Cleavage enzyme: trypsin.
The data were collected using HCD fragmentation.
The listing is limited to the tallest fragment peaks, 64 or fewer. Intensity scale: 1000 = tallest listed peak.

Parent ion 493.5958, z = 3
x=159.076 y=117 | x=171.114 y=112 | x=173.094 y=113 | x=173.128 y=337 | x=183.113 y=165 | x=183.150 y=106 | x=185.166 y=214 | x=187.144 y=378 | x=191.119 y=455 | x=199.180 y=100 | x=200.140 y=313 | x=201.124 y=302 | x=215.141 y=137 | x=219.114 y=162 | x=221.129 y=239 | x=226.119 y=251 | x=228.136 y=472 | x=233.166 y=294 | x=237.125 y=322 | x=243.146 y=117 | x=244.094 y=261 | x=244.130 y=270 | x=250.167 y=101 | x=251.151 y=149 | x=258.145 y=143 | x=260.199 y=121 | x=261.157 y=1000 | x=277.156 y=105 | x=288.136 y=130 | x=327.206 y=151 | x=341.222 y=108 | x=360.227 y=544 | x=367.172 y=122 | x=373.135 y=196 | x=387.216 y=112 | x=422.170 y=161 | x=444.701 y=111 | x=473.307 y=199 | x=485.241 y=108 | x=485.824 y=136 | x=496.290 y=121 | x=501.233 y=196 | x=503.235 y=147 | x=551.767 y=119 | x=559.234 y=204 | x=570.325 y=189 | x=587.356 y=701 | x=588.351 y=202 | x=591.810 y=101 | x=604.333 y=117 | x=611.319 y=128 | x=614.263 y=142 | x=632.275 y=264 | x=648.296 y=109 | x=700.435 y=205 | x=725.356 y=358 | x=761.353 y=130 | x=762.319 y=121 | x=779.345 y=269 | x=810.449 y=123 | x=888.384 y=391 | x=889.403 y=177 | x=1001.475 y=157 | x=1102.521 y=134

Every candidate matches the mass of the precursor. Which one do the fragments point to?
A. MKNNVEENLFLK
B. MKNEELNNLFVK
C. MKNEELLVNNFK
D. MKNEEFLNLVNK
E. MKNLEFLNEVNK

D.

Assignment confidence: high
Fragment assignments: 243.146 = y2-H2O; 244.130 = y2-NH3; 261.157 = y2; 327.206 = internal NLV; 341.222 = internal LNL; 360.227 = y3; 373.135 = internal NEE; 473.307 = y4; 501.233 = internal KNEE; 503.235 = b4; 551.767 = b9-NH3(2+); 570.325 = y5-NH3; 587.356 = y5; 614.263 = b5-H2O; 632.275 = b5; 700.435 = y6; 762.319 = b6-NH3; 779.345 = b6; 1102.521 = b9-NH3